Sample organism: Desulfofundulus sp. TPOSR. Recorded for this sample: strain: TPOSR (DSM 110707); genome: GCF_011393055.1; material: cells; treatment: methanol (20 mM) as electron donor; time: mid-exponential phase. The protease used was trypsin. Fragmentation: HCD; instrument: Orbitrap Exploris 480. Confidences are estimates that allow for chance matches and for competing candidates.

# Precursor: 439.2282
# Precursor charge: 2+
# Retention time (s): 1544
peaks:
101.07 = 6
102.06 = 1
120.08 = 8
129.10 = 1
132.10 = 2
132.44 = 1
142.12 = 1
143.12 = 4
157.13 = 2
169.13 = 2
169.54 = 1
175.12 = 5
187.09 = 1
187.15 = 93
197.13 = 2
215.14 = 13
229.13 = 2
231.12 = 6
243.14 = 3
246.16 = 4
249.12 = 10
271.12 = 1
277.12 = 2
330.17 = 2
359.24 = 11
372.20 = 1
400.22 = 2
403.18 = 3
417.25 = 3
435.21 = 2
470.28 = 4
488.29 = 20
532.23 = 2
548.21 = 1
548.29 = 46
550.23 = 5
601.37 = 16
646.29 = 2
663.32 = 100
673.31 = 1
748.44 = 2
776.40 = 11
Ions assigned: {"imm E": 102.06, "y(1)": 132.10, "a(2)": 187.15, "b(2)-H2O": 197.13, "b(2)": 215.14, "y(2)-H2O": 243.14, "b(3)": 330.17, "y(3)-NH3": 400.22, "int DMR": 403.18, "y(3)": 417.25, "int DMRE": 532.23, "y(4)": 548.29, "y(5)-NH3": 646.29, "y(5)": 663.32, "y(6)": 776.40}
ID: TLDMREL (high)
Mods: none; Calculated mass: 876.4375 Da; Precursor mass error: +4.9 ppm; Share of listed intensity explained: 70%; Backbone bonds with an ion: 5 of 6; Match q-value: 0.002; Neutral mass: 876.442 Da; Order not shown by the fragments: R5-E6